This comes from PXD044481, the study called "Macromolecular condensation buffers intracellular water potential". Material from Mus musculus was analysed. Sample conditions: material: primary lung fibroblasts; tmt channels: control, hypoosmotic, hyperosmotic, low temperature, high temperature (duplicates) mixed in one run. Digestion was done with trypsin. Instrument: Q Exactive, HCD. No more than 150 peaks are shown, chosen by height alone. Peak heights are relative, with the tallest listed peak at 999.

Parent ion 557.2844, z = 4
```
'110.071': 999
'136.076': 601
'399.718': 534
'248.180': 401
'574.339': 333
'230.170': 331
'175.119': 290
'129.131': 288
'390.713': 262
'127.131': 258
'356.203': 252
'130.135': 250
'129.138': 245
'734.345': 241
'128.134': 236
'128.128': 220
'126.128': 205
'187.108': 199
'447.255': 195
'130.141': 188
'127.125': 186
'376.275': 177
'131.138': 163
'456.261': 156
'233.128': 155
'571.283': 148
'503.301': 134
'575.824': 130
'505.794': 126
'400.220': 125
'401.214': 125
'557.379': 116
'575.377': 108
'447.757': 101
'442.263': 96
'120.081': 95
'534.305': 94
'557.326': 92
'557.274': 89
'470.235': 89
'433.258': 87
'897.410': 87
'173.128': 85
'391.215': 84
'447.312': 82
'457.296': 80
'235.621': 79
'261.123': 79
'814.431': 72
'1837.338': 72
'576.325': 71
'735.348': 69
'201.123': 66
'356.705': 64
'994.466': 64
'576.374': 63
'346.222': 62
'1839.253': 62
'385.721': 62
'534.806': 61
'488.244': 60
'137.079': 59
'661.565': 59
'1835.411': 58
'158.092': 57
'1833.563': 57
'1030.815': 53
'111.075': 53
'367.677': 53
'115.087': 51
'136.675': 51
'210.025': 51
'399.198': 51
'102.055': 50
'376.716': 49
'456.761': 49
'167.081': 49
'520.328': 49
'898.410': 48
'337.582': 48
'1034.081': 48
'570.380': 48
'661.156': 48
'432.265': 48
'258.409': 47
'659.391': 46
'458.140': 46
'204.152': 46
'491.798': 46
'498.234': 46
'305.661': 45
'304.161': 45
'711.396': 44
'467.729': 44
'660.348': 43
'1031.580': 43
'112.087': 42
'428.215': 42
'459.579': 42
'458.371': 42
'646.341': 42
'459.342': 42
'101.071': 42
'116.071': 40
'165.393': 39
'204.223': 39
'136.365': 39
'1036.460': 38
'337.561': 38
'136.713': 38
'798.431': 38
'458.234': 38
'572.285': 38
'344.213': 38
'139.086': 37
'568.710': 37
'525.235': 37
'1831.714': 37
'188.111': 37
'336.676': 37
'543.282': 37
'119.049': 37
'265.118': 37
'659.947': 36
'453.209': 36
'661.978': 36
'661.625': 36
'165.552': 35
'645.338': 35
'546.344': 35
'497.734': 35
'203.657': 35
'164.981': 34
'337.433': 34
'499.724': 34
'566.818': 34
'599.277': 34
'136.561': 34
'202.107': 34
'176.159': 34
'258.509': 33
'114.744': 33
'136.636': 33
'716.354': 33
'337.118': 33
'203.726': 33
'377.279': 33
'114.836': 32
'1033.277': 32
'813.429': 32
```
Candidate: [+229.1629]-TTAAHSLVGTPYYM[+15.9949]SPER
Match probability: 0.90
Modifications: a TMT 6/10/11-plex tag on the N-terminus and oxidation on M14 | Formula: C95[13C]4H153N24[15N]O31S | Calculated monoisotopic mass: 2225.0990 Da | Intensity explained: 64% | Bond coverage: 12 of 17 | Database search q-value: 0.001 | Neutral mass: 2225.108 Da | Order not fixed by the main ion series: T1-T2, T10-M14
Fragment annotation: 102.06: Imm-E | 110.07: Imm-H | 111.08: Imm-H isotope | 112.09: Imm-R-NH3 | 126.13: tag reporter | 127.13: tag reporter | 127.13: tag reporter | 128.13: tag reporter | 128.13: tag reporter | 129.13: tag reporter | 129.14: tag reporter | 130.14: tag reporter | 130.14: tag reporter | 131.14: tag reporter | 136.08: Imm-Y | 158.09: y1-NH3 | 173.13: internal SL-CO | 175.12: y1 | 201.12: internal SL | 230.17: intact tag | 233.13: internal PY-CO | 235.62: y4-H2O^2 | 261.12: internal PY | 304.16: y2 | 356.20: b5^2 | 356.71: b5^2 isotope | 390.71: b6-H2O^2 | 391.22: b6-H2O^2 isotope | 399.72: b6^2 | 400.22: b6^2 isotope | 401.21: y3 | 432.27: b2 | 447.26: b7-H2O^2 | 447.76: b7-H2O^2 isotope | 456.26: b7^2 | 456.76: b7^2 isotope | 470.24: y4-H2O | 488.24: y4 | 503.30: b3 | 505.79: b8^2 | 525.24: internal TPYY | 534.31: b9^2 | 534.81: b9^2 isotope | 546.34: a4 | 571.28: y5-CH4SO | 572.29: y5-CH4SO isotope | 574.34: b4 | 575.82: b10-H2O^2 | 576.33: b10-H2O^2 isotope | 711.40: b5 | 734.35: y6-CH4SO | 735.35: y6-CH4SO isotope | 798.43: b6 | 897.41: y7-CH4SO | 898.41: y7-CH4SO isotope | 994.47: y8-CH4SO